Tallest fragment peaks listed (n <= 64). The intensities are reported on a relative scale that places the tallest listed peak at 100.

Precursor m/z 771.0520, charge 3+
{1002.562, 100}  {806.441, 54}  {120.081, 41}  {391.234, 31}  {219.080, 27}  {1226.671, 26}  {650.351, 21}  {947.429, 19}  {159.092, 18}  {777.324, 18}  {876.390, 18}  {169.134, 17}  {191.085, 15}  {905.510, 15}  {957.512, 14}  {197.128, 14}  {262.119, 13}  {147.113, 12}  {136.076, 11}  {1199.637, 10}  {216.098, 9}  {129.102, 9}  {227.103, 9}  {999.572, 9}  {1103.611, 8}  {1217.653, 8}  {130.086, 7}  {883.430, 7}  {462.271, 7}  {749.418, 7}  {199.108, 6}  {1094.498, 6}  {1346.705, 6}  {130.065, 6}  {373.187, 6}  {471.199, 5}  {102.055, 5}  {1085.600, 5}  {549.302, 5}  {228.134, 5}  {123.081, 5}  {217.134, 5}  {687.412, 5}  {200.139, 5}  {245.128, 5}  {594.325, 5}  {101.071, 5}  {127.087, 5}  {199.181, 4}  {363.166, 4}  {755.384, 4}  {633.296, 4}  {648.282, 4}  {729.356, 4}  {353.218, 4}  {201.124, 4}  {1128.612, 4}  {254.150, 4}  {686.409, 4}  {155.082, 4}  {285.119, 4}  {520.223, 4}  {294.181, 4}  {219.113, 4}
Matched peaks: y1 +K 147.113, y2 +F 294.181, y3 +P 391.234, y4 +A 462.271, y5 +S 549.302, y6 +T 650.351, y7 +V 749.418, y8 +G 806.441, y9 +V 905.510, y10 +P 1002.562, y11 +T 1103.611, y12 +N 1217.653, b2 +M[+15.9949]A 219.080, b5 +GPF 520.223, b6 +Q 648.282, b7 +E 777.324, b8 +V 876.390, b9 +A 947.429, b10 +F 1094.498, y1-H2O 129.102, y1-NH3 130.086, y11-H2O 1085.600, y12-H2O 1199.637, y13-H2O 1346.705, b2-CH4SO 155.082, b9-CH4SO 883.430, a2 191.085, int(PV-CO) 169.134, int(PV) 197.128, int(TP) 199.108, int(VT) 201.124, int(NT) 216.098, int(PF-CO) 217.134, int(AF) 219.113, int(PF) 245.128, int(PVG) 254.150, int(FN) 262.119, int(PVGV) 353.218, int(FNT) 363.166, int(PFQ) 373.187, Q immonium 101.071, E immonium 102.055, F immonium 120.081
Potential peptides:
- M[+15.9949]AGPFQEVAFNTPVGVTSAPFK [firm]
Monoisotopic mass: 2310.1355 Da
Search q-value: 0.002
Protein match: Peptidyl-prolyl cis-trans isomerase (LOC104233202, A0A1U7X1Z4)

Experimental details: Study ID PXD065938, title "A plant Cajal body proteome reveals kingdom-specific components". The sample material stems from Nicotiana benthamiana. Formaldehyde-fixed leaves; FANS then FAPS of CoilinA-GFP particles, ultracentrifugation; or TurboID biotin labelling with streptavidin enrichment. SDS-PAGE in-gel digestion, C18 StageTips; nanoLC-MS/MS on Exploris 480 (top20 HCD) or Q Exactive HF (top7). Conditions of this sample: material: leaf; extract: streptavidin-enriched biotinylated proteins; treatment: biotin labelling; method: Q Exactive HF, top7; pooled peak list. enzyme=trypsin. These are deconvoluted peaks, so an ion of higher charge, the precursor included, can appear at its 1+ m/z.